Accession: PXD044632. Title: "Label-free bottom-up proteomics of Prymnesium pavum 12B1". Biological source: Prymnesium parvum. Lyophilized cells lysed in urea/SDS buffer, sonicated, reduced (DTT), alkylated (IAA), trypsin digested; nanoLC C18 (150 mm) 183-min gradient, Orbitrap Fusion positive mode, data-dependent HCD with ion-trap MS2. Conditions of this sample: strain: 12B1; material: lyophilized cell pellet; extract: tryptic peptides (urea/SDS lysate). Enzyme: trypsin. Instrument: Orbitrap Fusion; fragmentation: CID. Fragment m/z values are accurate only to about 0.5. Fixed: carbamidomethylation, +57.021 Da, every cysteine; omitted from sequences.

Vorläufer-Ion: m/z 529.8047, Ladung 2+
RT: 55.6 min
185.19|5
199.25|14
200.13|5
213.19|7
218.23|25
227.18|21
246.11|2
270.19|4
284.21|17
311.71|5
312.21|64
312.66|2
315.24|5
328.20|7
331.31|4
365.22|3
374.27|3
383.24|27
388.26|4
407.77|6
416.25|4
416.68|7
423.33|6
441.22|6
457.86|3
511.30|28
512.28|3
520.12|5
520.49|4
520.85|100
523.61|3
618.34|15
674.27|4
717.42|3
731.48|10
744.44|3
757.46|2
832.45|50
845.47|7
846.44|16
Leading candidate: LLTISDTPAK (confidence 0.99)
Mods: none
Theoretical neutral mass: 1057.6019 Da
Precursor mass error: -6.7 ppm
Matched intensity: 58%
Cleavages seen: 6 of 9
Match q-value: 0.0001
Neutral mass: 1057.595 Da
Assignments: a2 = 199.25, y2 = 218.23, b2 = 227.18, y3 = 315.24, b3 = 328.20, y4 = 416.25, b4-H2O = 423.33, b4 = 441.22, b5-NH3 = 511.30, b5-NH3 13C = 512.28, prec-H2O 2+ = 520.85, y6 = 618.34, y7 = 731.48, b7 = 744.44, y8 = 832.45